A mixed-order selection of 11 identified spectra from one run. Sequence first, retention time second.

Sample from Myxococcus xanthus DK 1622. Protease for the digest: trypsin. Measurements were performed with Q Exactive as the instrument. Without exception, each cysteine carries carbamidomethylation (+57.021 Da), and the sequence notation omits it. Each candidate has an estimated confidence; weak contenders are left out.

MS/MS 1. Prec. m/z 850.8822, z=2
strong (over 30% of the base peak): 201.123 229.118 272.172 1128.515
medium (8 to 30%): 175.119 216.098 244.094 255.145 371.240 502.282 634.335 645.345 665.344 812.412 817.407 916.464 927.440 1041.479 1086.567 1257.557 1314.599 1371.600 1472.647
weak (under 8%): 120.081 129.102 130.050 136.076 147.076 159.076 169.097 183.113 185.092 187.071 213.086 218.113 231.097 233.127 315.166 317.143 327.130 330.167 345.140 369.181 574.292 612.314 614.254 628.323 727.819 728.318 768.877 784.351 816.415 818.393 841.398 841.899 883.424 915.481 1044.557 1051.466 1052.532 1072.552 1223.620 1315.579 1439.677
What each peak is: y1 at 175.12, y2 at 272.17, y3 at 371.24, y4 at 502.28, y5 at 665.34, y6 at 812.41, y7 at 927.44, y8 at 1041.48, y9 at 1128.52, y10 at 1257.56, y12 at 1371.60, y13 at 1472.65, b2 at 229.12, b3 at 330.17, y2-NH3 at 255.15, y13-H2O^2 at 727.82, y13-NH3^2 at 728.32, b4-H2O at 369.18, a2 at 201.12, TG internal at 159.08, GE internal at 187.07, ET-H2O internal at 213.09, TGG internal at 216.10, ET internal at 231.10, GGE internal at 244.09, ETGG internal at 345.14, F immonium at 120.08, Y immonium at 136.08
Peptide: VETGGESNDFYMVPR - very high, 99%
RT: 53.9 min

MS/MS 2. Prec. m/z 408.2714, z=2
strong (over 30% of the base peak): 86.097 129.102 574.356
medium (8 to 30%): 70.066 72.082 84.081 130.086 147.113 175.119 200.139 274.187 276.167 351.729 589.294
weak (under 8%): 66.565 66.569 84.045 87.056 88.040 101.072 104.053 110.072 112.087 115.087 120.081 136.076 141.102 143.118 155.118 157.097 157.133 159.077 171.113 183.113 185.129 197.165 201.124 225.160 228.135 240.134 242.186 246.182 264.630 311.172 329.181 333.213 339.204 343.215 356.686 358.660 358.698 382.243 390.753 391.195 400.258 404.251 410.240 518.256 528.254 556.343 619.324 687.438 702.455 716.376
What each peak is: y1 at 147.11, y2 at 246.18, y3 at 333.21, y4 at 404.25, y6 at 574.36, y7 at 702.46, y7^2 at 351.73, b2 at 242.19, y1-H2O at 129.10, y1-NH3 at 130.09, y6-H2O at 556.34, y7-NH3^2 at 343.22, b2-NH3 at 225.16, GLAS internal at 329.18, V immonium at 72.08, K-NH3 immonium at 84.08, L/I immonium at 86.10
Peptide: LKGLASVK - very high, 99%
RT: 17.0 min

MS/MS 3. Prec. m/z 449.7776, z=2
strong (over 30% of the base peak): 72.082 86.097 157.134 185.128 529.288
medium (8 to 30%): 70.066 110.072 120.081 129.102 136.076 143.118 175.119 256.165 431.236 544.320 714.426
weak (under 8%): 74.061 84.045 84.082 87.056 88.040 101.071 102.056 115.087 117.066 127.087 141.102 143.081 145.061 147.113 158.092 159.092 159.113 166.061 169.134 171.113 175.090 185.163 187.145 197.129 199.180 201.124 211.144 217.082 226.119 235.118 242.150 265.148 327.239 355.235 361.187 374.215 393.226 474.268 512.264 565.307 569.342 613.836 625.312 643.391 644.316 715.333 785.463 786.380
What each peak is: y1 at 175.12, y4 at 374.22, y5 at 431.24, y6 at 544.32, y7 at 643.39, y8 at 714.43, y9 at 785.46, b2 at 185.13, b3 at 256.17, b4 at 355.24, y1-NH3 at 158.09, a2 at 157.13, a4 at 327.24, AA-CO internal at 115.09, AA internal at 143.08, AV-CO internal at 143.12, AV internal at 171.11, AAV internal at 242.15, V immonium at 72.08, L/I immonium at 86.10
Peptide: LAAVLGGAAR - very high, 99%
RT: 32.6 min

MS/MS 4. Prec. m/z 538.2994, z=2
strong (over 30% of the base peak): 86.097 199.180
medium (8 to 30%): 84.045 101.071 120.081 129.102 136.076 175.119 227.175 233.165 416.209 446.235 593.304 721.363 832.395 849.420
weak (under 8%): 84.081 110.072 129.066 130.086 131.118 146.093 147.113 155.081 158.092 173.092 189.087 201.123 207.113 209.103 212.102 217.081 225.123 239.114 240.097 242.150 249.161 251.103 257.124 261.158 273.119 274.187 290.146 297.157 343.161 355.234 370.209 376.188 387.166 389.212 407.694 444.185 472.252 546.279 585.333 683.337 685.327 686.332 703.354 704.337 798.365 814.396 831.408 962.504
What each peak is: y1 at 175.12, y2 at 290.15, y3 at 389.21, y4 at 446.24, y5 at 593.30, y5^2 at 297.16, y6 at 721.36, y7 at 849.42, y8 at 962.50, b2 at 227.18, b3 at 355.23, y1-NH3 at 158.09, y2-NH3 at 273.12, y6-H2O at 703.35, y6-NH3 at 704.34, y7-H2O at 831.41, y7-NH3 at 832.40, y7-H2O^2 at 416.21, a2 at 199.18, LQ internal at 242.15, QQ internal at 257.12, LQQ internal at 370.21, Q-NH3 immonium at 84.05, L/I immonium at 86.10, Q immonium at 101.07, F immonium at 120.08
Peptide: ILQQFGVDR - very high, 99%
RT: 42.5 min

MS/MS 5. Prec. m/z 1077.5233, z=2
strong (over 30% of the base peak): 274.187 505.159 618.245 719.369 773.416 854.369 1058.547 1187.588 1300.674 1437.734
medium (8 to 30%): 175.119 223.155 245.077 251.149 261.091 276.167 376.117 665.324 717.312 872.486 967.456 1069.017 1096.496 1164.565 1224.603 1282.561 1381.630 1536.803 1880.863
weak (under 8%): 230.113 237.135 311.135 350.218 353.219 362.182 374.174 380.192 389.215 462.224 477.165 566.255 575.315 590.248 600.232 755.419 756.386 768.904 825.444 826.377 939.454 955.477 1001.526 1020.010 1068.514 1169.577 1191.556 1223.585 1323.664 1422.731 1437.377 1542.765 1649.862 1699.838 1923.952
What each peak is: y1 at 175.12, y2 at 274.19, y3 at 389.22, y5 at 575.32, y7 at 773.42, y8 at 872.49, y9 at 1001.53, y10 at 1058.55, y11 at 1187.59, y12 at 1300.67, y13 at 1437.73, y13^2 at 719.37, y14 at 1536.80, y14^2 at 768.90, y15^2 at 825.44, y18^2 at 1020.01, b2 at 245.08, b3 at 376.12, b4 at 505.16, b5 at 618.25, b6 at 717.31, b7 at 854.37, b8 at 967.46, b9 at 1096.50, b11 at 1282.56, b12 at 1381.63, b17 at 1880.86, y7-NH3 at 756.39, y11-H2O at 1169.58, b5-H2O at 600.23, a4 at 477.17, a5 at 590.25, a7 at 826.38, a8 at 939.45, precursor-H2O^2 at 1068.51, precursor-NH3^2 at 1069.02, HI-CO internal at 223.16, VH internal at 237.14, HI internal at 251.15, EM internal at 261.09, LVH internal at 350.22, HIE-H2O internal at 362.18, MEL internal at 374.17, HIE internal at 380.19
Peptide: DEMELVHIEGEVPTSVDVR - very high, 99%
RT: 73.6 min

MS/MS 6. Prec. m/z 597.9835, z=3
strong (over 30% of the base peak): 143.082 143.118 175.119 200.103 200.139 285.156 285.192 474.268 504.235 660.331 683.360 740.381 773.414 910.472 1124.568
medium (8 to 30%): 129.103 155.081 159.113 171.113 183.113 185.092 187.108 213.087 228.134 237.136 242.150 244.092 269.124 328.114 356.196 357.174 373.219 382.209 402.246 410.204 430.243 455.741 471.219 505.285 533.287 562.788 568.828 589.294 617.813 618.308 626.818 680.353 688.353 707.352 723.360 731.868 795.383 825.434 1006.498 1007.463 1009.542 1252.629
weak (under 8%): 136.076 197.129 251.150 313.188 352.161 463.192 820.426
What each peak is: y1 at 175.12, y3 at 373.22, y4 at 474.27, y5 at 589.29, y6 at 660.33, y7 at 773.41, y8 at 910.47, y8^2 at 455.74, y9 at 1009.54, y10 at 1124.57, y10^2 at 562.79, y11 at 1252.63, y11^2 at 626.82, y12^2 at 683.36, y13^2 at 740.38, y15^2 at 825.43, b2 at 143.08, b3 at 200.10, b4 at 313.19, y3-NH3 at 356.20, y11-H2O^2 at 617.81, y11-NH3^2 at 618.31, y13-NH3^2 at 731.87, b5-NH3 at 410.20, a4 at 285.19, GL-CO internal at 143.12, GL internal at 171.11, LN-CO internal at 200.14, LN internal at 228.13, VH internal at 237.14, LQ internal at 242.15, QD internal at 244.09, HL internal at 251.15, GLN internal at 285.16, DVH internal at 352.16, LQD internal at 357.17, NLQD internal at 471.22
Peptide: AAGLNLQDVHLADTPTR - very high, 99%
RT: 57.6 min

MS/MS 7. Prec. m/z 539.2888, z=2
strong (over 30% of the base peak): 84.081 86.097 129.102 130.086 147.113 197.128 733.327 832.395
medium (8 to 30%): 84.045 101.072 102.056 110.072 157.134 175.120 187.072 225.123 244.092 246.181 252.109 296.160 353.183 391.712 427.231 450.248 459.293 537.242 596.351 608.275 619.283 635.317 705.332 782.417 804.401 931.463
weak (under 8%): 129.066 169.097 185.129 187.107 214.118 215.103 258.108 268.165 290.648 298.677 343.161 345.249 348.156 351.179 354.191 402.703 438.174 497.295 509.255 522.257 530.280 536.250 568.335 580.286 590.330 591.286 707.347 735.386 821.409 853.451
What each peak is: y1 at 147.11, y2 at 246.18, y3 at 345.25, y4 at 459.29, y5 at 596.35, y5^2 at 298.68, y7 at 782.42, y7^2 at 391.71, y8 at 853.45, y8^2 at 427.23, b2 at 225.12, b3 at 296.16, b4 at 353.18, b6 at 619.28, b7 at 733.33, b8 at 832.40, b9 at 931.46, y1-H2O at 129.10, y1-NH3 at 130.09, y6-H2O^2 at 354.19, a1 at 84.05, a2 at 197.13, a3 at 268.17, a6 at 591.29, a7 at 705.33, a8 at 804.40, precursor-H2O^2 at 530.28, AG internal at 129.07, LA-CO internal at 157.13, LA internal at 185.13, GE internal at 187.07, NV internal at 214.12, HN internal at 252.11, AGE internal at 258.11, HNV internal at 351.18, GEHN internal at 438.17, HNVV internal at 450.25, K-NH3 immonium at 84.08, L/I immonium at 86.10, Q immonium at 101.07, E immonium at 102.06, H immonium at 110.07
Peptide: (pyro)-QLAGEHNVVK - very high, 99%
RT: 26.5 min

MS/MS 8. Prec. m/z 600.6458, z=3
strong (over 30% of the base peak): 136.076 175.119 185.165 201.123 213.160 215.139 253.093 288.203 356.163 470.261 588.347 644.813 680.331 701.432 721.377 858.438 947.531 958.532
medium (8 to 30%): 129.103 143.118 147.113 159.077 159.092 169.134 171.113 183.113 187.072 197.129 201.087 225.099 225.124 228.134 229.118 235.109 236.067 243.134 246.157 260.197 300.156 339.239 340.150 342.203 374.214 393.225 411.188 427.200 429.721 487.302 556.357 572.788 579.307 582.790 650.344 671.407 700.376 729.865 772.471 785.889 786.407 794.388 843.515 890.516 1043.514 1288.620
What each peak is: y1 at 175.12, y2 at 246.16, y3 at 393.23, y4 at 579.31, y5 at 650.34, y6 at 721.38, y7 at 858.44, y7^2 at 429.72, y9 at 1043.51, y10^2 at 572.79, y12 at 1288.62, y12^2 at 644.81, y13^2 at 680.33, y14^2 at 729.87, y15^2 at 794.39, b2 at 213.16, b3 at 342.20, a2 at 185.17, EVA internal at 300.16, W immonium at 159.09
Peptide: VLEVASGTGQHAAWFAR - very high, 99%
Probably mixed in: ELDAALTLAQR [z=2] - b2 at 243.13, y3 at 374.21, y4 at 487.30, y5 at 588.35, y6 at 701.43, y7 at 772.47, y9 at 958.53
RT: 54.5 min

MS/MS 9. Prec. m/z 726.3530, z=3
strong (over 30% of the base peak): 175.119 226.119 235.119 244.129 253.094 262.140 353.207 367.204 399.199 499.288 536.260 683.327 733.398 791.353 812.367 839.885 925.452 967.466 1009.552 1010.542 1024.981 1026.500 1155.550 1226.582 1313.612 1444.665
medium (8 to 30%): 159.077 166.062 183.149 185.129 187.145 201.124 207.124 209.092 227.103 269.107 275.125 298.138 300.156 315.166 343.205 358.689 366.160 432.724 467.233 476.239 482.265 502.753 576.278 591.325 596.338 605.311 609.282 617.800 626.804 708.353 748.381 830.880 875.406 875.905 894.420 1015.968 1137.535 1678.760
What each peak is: y2 at 262.14, y3 at 399.20, y4 at 536.26, y5 at 683.33, y6 at 812.37, y7 at 925.45, y8 at 1026.50, y9 at 1155.55, y10 at 1226.58, y11 at 1313.61, y12 at 1444.67, y13^2 at 791.35, y14 at 1678.76, y14^2 at 839.89, y15^2 at 875.41, y17^2 at 967.47, y18^2 at 1024.98, b2 at 244.13, b3 at 315.17, b5 at 499.29, b6 at 596.34, b7 at 733.40, b7^2 at 367.20, b8^2 at 432.72, b9^2 at 476.24, b11^2 at 576.28, b12^2 at 626.80, b18^2 at 1015.97, y9-H2O at 1137.54, y14-H2O^2 at 830.88, b2-H2O at 226.12, b2-NH3 at 227.10, b3-NH3 at 298.14, b5-NH3 at 482.27, b7-NH3^2 at 358.69, b9-H2O^2 at 467.23, b10-H2O^2 at 502.75, b12-H2O^2 at 617.80, SA internal at 159.08, AL internal at 185.13, PH-CO internal at 207.12, PH internal at 235.12, HD internal at 253.09, HM internal at 269.11, HH internal at 275.13, DAL internal at 300.16, PHM internal at 366.16, y15^2 M+1 at 875.91
Peptide: KDALAPHMSAETLEFHHDK - very high, 99%
RT: 37.5 min

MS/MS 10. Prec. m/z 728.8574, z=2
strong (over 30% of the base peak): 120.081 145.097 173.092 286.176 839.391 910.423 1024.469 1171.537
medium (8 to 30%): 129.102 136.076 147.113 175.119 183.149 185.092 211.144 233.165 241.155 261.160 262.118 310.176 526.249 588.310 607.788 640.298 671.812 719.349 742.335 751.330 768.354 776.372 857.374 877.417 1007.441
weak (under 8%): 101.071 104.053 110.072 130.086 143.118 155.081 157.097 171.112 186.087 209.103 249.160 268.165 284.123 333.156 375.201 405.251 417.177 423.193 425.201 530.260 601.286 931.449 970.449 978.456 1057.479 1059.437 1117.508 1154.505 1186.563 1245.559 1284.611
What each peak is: y1 at 147.11, y2 at 310.18, y3 at 425.20, y4 at 526.25, y5 at 640.30, y6 at 768.35, y7 at 839.39, y8 at 910.42, y9 at 1024.47, y10 at 1171.54, y11 at 1284.61, b2 at 173.09, b3 at 286.18, b9 at 931.45, y1-H2O at 129.10, y1-NH3 at 130.09, y6-NH3 at 751.33, y9-NH3 at 1007.44, y10-NH3 at 1154.51, b2-H2O at 155.08, b3-H2O at 268.17, b5-NH3 at 530.26, a2 at 145.10, NA internal at 186.09, LF-CO internal at 233.17, LF internal at 261.16, FN internal at 262.12, FNA internal at 333.16, LFN internal at 375.20, Q immonium at 101.07, F immonium at 120.08, Y immonium at 136.08
Peptide: TALFNAAQNTDYK - very high, 99%
Probably mixed in: LYQEHGEDSFTTGMGGEAVR [z=3] - y1 at 175.12, y6 at 588.31, y7 at 719.35, y8 at 776.37, b7 at 857.37, y9 at 877.42, b9 at 1059.44
RT: 42.2 min

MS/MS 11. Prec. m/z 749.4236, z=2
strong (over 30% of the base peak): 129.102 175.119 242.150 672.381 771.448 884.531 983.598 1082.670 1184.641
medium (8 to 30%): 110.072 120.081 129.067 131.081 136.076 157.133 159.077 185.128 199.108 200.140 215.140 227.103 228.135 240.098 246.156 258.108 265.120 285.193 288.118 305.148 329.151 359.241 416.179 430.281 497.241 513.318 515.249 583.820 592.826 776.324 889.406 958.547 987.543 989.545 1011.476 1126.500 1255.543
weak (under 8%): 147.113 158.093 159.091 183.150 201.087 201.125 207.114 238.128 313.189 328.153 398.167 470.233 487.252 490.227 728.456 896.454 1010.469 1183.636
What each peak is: y1 at 175.12, y2 at 246.16, y3 at 359.24, y4 at 430.28, y6 at 672.38, y7 at 771.45, y8 at 884.53, y9 at 983.60, y10 at 1082.67, b2 at 159.08, b3 at 288.12, b4 at 416.18, b5 at 515.25, y1-NH3 at 158.09, b4-H2O at 398.17, b5-H2O at 497.24, a2 at 131.08, a5 at 487.25, AL-CO internal at 157.13, AL internal at 185.13, QV-CO internal at 200.14, AE internal at 201.09, QV internal at 228.14, EQ-H2O internal at 240.10, EQ internal at 258.11, QAL internal at 313.19
Peptide: SAEQVVIVNQALAR - very high, 99%
RT: 55.6 min